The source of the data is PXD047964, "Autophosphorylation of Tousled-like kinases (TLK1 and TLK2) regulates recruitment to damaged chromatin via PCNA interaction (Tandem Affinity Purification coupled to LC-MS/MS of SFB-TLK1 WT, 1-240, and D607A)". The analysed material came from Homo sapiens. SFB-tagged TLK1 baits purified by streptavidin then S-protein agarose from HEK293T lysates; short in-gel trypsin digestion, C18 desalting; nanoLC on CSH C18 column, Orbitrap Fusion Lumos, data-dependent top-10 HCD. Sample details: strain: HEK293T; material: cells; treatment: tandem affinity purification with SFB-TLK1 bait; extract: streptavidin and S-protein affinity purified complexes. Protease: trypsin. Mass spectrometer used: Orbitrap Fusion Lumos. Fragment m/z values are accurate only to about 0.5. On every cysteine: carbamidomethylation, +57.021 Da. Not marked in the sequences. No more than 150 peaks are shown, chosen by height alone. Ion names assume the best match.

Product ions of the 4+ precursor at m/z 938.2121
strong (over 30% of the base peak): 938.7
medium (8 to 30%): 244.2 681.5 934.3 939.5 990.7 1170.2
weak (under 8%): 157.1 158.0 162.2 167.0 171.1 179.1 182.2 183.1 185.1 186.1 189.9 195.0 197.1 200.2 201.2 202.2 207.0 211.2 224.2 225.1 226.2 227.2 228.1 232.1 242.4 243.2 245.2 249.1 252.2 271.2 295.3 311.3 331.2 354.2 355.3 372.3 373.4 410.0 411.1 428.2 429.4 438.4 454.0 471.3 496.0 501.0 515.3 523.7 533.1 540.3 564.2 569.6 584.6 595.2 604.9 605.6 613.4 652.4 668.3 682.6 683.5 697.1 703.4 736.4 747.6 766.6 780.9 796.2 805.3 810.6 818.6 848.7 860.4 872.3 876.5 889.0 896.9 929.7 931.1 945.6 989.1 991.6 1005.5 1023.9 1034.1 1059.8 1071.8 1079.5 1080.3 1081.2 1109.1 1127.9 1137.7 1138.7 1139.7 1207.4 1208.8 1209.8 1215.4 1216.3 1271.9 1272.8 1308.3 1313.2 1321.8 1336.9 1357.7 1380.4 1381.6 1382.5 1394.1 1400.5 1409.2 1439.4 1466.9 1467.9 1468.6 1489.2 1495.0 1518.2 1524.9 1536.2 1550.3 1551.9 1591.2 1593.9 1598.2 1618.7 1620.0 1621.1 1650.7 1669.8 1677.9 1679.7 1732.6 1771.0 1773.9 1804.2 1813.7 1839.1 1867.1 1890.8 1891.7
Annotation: 185.1 b2, 226.2 y2-H2O, 244.2 y2, 295.3 b3-H2O, 354.2 y3-H2O, 355.3 y3-NH3, 372.3 y3, 410.0 y7^2, 428.2 b4, 429.4 b4 iso1, 471.3 y4, 496.0 y9^2, 515.3 b5, 569.6 y10^2, 604.9 y11^2, 652.4 b6, 668.3 b13^2, 681.5 y6, 682.6 y6 iso1, 697.1 y13^2, 796.2 y15^2, 810.6 b24^3, 818.6 y7, 876.5 b8, 990.7 y9, 991.6 y9 iso1, 1023.9 b30^3, 1071.8 b21-H2O^2, 1079.5 y31^3, 1137.7 y10, 1208.8 y11, 1209.8 y11 iso1, 1215.4 b24^2, 1271.9 b25^2, 1321.8 y12, 1409.2 b28^2, 1466.9 b29^2
Hits:
* SPQN(deam)SHSHSTPSSSVRPNSPSPTALAFGDHPIVQPK, probable
Mods: deamidation on N4
Monoisotopic mass: 3748.8194 Da
Intensity explained: 33%
Neutral mass: 3748.819 Da